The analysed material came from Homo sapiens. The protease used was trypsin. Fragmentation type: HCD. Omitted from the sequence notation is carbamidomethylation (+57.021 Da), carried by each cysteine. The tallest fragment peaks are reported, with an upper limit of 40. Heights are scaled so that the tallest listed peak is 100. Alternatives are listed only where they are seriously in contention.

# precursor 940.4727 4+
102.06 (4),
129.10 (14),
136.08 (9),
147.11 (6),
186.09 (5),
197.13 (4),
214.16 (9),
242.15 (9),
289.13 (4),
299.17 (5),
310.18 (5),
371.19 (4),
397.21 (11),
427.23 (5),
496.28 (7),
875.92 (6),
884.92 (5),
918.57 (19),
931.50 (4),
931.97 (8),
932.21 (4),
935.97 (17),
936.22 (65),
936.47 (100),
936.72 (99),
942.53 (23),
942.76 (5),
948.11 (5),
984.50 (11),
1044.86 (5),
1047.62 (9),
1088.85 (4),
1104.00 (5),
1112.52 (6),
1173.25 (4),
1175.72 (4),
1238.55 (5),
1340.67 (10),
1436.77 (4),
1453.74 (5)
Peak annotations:
102.06,imm(E)
129.10,y1-H2O
136.08,imm(Y)
147.11,y1
214.16,a2
242.15,b2
310.18,y2
371.19,b3
397.21,y3
496.28,y4
875.92,b14-NH3²⁺
918.57,y8
935.97,prec-H2O⁴⁺
936.22,prec-NH3⁴⁺
936.47,prec-NH3⁴⁺ iso1
936.72,prec-NH3⁴⁺ iso2
1047.62,y9
1104.00,b18-NH3²⁺
1112.52,b18²⁺
1173.25,y29³⁺
1175.72,y10
1436.77,y12
Interpretation: QLEKEYVCRVEGEFPTEEVTCKEPILVVSYK
How sure: 0.90
PTMs: only the fixed ones | Calculated monoisotopic mass: 3757.8583 Da | Bond coverage: 11 of 30 | Species: Homo sapiens | Observed mass: 3757.862 Da | Residues the ladder does not order: Q1-L2, K4-E18, T20-C21, P24-V27